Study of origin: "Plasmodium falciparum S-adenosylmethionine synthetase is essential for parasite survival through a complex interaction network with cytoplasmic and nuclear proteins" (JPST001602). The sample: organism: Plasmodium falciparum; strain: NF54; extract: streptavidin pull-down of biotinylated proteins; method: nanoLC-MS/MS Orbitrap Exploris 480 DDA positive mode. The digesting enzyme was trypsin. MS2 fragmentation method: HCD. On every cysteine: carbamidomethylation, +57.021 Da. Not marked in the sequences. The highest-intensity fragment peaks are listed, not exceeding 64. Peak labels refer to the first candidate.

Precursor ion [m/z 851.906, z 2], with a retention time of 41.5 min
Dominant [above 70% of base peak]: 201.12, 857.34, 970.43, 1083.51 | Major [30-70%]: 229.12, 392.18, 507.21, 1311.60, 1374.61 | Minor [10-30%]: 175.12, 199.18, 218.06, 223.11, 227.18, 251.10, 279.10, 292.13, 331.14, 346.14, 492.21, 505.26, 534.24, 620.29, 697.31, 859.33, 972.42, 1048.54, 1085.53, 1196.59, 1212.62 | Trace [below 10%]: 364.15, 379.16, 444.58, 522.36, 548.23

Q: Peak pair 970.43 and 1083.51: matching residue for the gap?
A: Peak-to-peak difference 113.08; matches leucine or isoleucine (L/I), residue mass 113.08.

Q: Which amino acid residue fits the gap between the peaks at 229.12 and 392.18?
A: Here the gap is 163.06, a match for tyrosine (Y) with its residue mass of 163.06.

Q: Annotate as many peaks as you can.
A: [(175.12, "y1"), (199.18, "int IL-CO"), (201.12, "a2"), (227.18, "int IL"), (229.12, "b2"), (251.10, "int YD-CO"), (279.10, "int YD"), (392.18, "b3"), (505.26, "int IYDI"), (507.21, "b4"), (534.24, "y4"), (620.29, "b5"), (697.31, "y5"), (857.34, "y6"), (970.43, "y7"), (1083.51, "y8"), (1196.59, "y9"), (1311.60, "y10")]

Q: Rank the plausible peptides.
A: DIYDILLCYNNMR 99%

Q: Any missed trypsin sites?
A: There are none.